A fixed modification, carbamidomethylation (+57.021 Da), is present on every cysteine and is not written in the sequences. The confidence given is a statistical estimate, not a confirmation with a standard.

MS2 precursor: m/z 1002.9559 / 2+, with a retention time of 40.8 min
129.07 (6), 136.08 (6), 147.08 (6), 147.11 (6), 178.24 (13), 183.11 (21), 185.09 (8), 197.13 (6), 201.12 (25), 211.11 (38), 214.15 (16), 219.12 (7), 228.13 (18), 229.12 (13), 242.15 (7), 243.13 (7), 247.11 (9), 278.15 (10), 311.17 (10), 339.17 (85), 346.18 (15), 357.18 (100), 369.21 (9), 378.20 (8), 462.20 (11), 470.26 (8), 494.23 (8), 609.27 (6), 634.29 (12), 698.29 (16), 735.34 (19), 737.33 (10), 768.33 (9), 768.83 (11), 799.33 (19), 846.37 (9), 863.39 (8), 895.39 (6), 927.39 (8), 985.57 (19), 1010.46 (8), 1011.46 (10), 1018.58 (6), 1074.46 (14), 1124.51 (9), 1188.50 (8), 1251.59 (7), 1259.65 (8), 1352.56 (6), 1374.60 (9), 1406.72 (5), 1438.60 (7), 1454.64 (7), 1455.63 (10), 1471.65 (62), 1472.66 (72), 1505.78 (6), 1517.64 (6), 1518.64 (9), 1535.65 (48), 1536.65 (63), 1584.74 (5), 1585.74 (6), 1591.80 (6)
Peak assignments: 136.08 is Y immonium, 147.11 is y1, 185.09 is internal PS, 201.12 is a2, 211.11 is b2-H2O, 214.15 is internal QL-CO, 228.13 is internal VQ, 229.12 is b2, 242.15 is internal QL, 278.15 is y2, 339.17 is b3-H2O, 357.18 is b3, 462.20 is internal PSYN, 470.26 is b4, 494.23 is y4, 609.27 is internal PSYNF, 634.29 is y6-CH4SO, 698.29 is y6, 735.34 is y7-CH4SO, 737.33 is internal PSYNFQ, 768.33 is y13 2+, 768.83 is y13 2+ iso1, 799.33 is y7, 863.39 is y8-CH4SO, 927.39 is y8, 1010.46 is y9-CH4SO, 1074.46 is y9, 1124.51 is y10-CH4SO, 1188.50 is y10, 1374.60 is y12-CH4SO, 1438.60 is y12, 1471.65 is y13-CH4SO, 1472.66 is y13-CH4SO iso1, 1517.64 is y13-H2O, 1518.64 is y13-NH3, 1535.65 is y13, 1536.65 is y13 iso1, 1584.74 is y14-CH4SO, 1585.74 is y14-CH4SO iso1
Top candidate: EVQLPSYNFQTGM(ox)SEMK
Confidence: 99%
Molecular formula: C86H133N21O30S2
Bond coverage: 12 of 16

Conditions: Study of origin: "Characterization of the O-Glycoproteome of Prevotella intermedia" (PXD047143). Derived from Prevotella intermedia ATCC 25611 = DSM 20706. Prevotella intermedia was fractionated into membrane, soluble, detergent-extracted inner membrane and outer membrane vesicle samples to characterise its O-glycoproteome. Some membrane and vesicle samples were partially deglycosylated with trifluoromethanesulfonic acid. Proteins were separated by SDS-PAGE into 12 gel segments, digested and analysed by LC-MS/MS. Recorded for this sample: strain: ATCC 25611. The proteins were cleaved with trypsin. Mass spectrometer: Orbitrap Fusion Lumos. Fragmentation method: HCD.